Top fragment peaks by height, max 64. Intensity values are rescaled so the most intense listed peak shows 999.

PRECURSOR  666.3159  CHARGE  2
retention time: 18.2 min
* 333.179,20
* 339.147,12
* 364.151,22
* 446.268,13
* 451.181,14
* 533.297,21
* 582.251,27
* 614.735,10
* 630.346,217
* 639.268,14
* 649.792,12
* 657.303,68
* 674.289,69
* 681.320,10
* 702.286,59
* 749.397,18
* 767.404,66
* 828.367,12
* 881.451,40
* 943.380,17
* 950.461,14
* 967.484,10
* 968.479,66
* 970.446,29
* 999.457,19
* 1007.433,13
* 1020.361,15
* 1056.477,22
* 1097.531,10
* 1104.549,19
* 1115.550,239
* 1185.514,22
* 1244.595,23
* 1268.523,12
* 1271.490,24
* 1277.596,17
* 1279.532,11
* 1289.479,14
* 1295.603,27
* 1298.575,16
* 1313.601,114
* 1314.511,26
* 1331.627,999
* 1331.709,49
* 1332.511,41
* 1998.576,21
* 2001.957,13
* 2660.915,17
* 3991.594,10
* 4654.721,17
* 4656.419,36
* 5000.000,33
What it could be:
1. SEFSNHPSLGEK, probability 99%
Modified residues: none
Molecular formula: C57H86N16O21
Theoretical neutral mass: 1330.6153 Da
Matched intensity: 75%
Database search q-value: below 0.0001
Neutral mass: 1330.617 Da
Fragment ions:
333.179,y3
364.151,b3
446.268,y4
451.181,b4
533.297,y5
630.346,y6
657.303,parent-H2O^2+
674.289,a6
702.286,b6
749.397,y7-H2O
767.404,y7
881.451,y8
950.461,y9-H2O
968.479,y9
999.457,b9
1056.477,b10
1097.531,y10-H2O
1115.550,y10
1185.514,b11
1244.595,y11
1331.627,parent

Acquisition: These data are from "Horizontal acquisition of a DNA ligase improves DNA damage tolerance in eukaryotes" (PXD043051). The sample was prepared from Adineta vaga. Conditions of this sample: material: whole animal soluble protein extract. Digestion of the proteins employed trypsin. Which instrument? timsTOF Pro.